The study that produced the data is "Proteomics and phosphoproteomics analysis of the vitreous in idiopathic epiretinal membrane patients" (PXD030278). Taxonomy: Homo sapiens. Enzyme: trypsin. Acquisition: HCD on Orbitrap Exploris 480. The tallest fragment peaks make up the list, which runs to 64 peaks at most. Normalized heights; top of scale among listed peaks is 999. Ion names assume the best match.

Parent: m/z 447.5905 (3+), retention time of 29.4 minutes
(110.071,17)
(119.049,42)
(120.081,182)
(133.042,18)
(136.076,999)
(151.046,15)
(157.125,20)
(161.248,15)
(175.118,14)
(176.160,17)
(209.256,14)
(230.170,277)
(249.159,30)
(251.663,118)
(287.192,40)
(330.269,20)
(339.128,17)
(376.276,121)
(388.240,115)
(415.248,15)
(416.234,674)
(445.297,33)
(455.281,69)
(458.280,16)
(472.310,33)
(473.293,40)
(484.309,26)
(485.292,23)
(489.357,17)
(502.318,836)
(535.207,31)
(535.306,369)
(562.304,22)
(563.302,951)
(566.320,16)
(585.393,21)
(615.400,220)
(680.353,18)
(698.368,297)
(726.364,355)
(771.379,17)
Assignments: 376.276 [y1 +K(tmt)] | 445.297 [y2 +S(-h2o)] | 502.318 [y3 +G] | 251.663 [y3^2+] | 615.400 [y4 +I] | 287.192 [b1 +(tmt)-G] | 416.234 [b2 +E] | 563.302 [b3 +F] | 726.364 [b4 +Y] | 484.309 [y3-18] | 485.292 [y3-17] | 388.240 [a2] | 535.306 [a3] | 698.368 [a4] | 120.081 [F immonium] | 136.076 [Y immonium] | 230.170 [intact tag]
Plausible peptides:
* (tmt)-GEFYIGS(-h2o)K(tmt) (0.90)
Elemental formula: C58[13C]8H99N11[15N]2O16; Mass error: -3.4 ppm; Backbone bonds with an ion: 7 of 7; Stretches of unproven order: none